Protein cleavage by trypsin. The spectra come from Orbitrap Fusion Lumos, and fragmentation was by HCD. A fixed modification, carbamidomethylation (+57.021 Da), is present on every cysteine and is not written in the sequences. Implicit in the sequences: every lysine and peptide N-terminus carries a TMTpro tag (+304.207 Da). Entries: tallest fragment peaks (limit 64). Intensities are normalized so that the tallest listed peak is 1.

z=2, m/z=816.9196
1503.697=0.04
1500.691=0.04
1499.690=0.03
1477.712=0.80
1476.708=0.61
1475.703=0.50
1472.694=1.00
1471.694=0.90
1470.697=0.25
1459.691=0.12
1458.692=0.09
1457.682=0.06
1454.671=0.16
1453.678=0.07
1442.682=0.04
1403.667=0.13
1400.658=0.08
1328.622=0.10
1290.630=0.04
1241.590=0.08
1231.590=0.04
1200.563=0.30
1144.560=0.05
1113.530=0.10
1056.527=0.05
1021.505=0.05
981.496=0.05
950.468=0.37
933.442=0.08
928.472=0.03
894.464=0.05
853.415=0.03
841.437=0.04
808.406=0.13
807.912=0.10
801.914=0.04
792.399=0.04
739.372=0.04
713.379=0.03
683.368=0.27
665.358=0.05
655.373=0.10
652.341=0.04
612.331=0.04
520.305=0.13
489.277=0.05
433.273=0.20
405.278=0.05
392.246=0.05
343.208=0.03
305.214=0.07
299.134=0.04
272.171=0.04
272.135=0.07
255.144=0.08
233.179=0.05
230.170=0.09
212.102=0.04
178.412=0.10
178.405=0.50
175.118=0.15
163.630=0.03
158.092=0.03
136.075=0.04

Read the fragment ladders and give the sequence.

Precursor (2+) at m/z 816.9196: neutral mass 1631.825 Da.

In the y series, reading runs from the C-terminus and begins at water plus a proton (19.018):
y1 175.118: +156.100 = R
y ion 489.277: +314.159 = a gap that this step does not resolve
y ion 652.341: +163.064 = Y
y ion 739.372: +87.031 = S
y ion 853.415: +114.043 = N
y ion 950.468: +97.053 = P
y ion 1113.530: +163.062 = Y
y ion 1200.563: +87.033 = S
What remains between the final y ion and the whole peptide (MH+)? 432.27 = Q with the terminal +304.21

b series, reading in from the N-terminus, initial value a proton (1.007):
b1 433.273: +432.266 = Q with the terminal +304.21
b2 520.305: +87.032 = S
b3 683.368: +163.063 = Y
b5 894.464: +211.096 = perhaps N + P (order unknown)
b6 981.496: +87.032 = S
b7 1144.560: +163.064 = Y
b8 1231.590: +87.030 = S
Spacing between the final b ion and MH+ minus water: 383.23 = a gap that this step does not resolve

Between the cleavages of b 1231.590 and y 175.118, by the precursor mass: 227.13 = perhaps A + R, or L/I + N, or Q + V (order unknown)

Partial sequence: QSYPNSYS<gap 227.13>R.

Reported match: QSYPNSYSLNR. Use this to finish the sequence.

- LN: calculated 227.127, observed 227.13
The peptide's calculated mass is 1631.823 Da.

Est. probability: 0.99
Fragment ions: 175.118 -> y1; 489.277 -> y4; 652.341 -> y5; 739.372 -> y6; 853.415 -> y7; 950.468 -> y8; 1113.530 -> y9; 1200.563 -> y10; 433.273 -> b1; 520.305 -> b2; 683.368 -> b3; 894.464 -> b5; 981.496 -> b6; 1144.560 -> b7; 1231.590 -> b8; 158.092 -> y1-NH3; 272.135 -> y2-NH3; 933.442 -> y8-NH3; 665.358 -> b3-H2O; 405.278 -> a1; 655.373 -> a3; 807.912 -> parent-H2O 2+; 808.406 -> parent-NH3 2+; 299.134 -> int(PNS); 136.075 -> immonium Y; 305.214 -> whole tag